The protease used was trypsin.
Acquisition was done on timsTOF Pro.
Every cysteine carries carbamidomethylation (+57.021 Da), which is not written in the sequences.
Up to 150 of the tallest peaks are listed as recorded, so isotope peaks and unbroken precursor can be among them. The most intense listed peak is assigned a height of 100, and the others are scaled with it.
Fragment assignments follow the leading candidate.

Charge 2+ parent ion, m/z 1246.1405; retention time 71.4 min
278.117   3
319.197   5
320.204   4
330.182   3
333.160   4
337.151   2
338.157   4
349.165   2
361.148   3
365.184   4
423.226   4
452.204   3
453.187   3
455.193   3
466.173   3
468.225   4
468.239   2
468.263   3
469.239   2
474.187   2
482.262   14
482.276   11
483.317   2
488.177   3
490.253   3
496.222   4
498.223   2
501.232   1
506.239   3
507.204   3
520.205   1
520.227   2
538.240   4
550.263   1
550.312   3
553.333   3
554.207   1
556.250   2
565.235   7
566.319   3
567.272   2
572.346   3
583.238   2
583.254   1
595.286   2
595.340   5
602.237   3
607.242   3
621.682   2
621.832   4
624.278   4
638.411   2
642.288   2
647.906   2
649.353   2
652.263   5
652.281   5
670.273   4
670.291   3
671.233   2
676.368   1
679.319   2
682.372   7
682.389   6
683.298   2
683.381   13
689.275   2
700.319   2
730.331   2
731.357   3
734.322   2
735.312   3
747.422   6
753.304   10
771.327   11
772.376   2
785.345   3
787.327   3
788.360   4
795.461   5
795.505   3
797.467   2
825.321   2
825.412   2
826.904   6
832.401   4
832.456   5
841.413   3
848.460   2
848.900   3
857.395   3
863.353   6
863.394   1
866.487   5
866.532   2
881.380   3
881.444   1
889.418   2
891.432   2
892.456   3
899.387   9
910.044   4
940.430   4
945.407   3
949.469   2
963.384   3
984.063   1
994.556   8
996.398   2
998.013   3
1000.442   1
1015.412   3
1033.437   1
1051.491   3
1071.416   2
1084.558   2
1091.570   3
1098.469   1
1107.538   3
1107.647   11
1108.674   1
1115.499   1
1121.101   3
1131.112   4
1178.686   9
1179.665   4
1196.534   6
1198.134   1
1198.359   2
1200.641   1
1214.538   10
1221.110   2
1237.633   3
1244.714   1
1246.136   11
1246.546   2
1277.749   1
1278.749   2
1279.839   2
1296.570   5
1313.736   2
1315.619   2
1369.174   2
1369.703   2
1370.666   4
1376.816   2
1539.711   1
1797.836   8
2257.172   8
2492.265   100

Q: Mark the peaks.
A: 482.262 = y4; 771.327 = b8; 1246.136 = precursor(2+); 1107.647 = y10; 1214.538 = b12; 899.387 = b9; 1178.686 = y11; 2257.172 = y22; 994.556 = y9; 565.235 = b6-H2O; 682.372 = y6; 1196.534 = b12-H2O; 866.487 = y8; 1296.570 = b13-NH3; 652.281 = b7-H2O; 795.461 = y7; 595.340 = y5; 319.197 = y3; 496.222 = b5; 468.225 = a5; 1237.633 = precursor-NH3(2+); 1091.570 = y21-H2O(2+); 670.291 = b7; 881.380 = b9-H2O; 996.398 = b10-H2O; 642.288 = a7; 1278.749 = y12 M+1; 1376.816 = y13; 1277.749 = y12; 583.254 = b6

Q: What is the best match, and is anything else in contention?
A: {"AYGGFSSTQDTVVALQALSLYATK": 0.99}

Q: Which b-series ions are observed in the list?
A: b5, b6, b7, b8, b9 and b12.